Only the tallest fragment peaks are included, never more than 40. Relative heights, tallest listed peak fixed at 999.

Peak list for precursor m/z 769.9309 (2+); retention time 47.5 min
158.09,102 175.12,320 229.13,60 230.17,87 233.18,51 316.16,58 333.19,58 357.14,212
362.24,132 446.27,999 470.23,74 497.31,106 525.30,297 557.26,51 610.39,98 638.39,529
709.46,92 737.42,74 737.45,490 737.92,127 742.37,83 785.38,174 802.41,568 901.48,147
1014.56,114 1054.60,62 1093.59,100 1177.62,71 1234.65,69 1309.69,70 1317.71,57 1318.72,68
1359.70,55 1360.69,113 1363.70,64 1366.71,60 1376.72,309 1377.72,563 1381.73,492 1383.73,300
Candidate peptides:
1. [TMTpro]-GYLVPSGDLSAR [high, 99%]
PTMs: a TMTpro tag on the N-terminus; Formula: C62[13C]7H112N16[15N]2O21; Calculated monoisotopic mass: 1537.8425 Da; Precursor mass error: +3.1 ppm; Protein match: Latent-transforming growth factor beta-binding protein 4 (Ltbp4, Q8K4G1); Precursor neutral mass: 1537.847 Da
Interpreted peaks:
ion	m/z
y(1)-NH3	158.09
y(1)	175.12
y(2)-NH3	229.13
y(3)-NH3	316.16
y(3)	333.19
PSGD internal	357.14
b(1)	362.24
y(4)	446.27
PSGDL internal	470.23
a(2)	497.31
b(2)	525.30
PSGDLS internal	557.26
a(3)	610.39
b(3)	638.39
a(4)	709.46
b(4)	737.45
y(8)-NH3	785.38
y(8)	802.41
y(9)	901.48
y(10)	1014.56
b(8)	1093.59
y(11)	1177.62

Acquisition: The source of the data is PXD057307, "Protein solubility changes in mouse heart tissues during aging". The sample was obtained from Mus musculus. Sample conditions: material: heart tissue; fraction: 40. Cleaved with trypsin. Acquired on Q Exactive HF with HCD.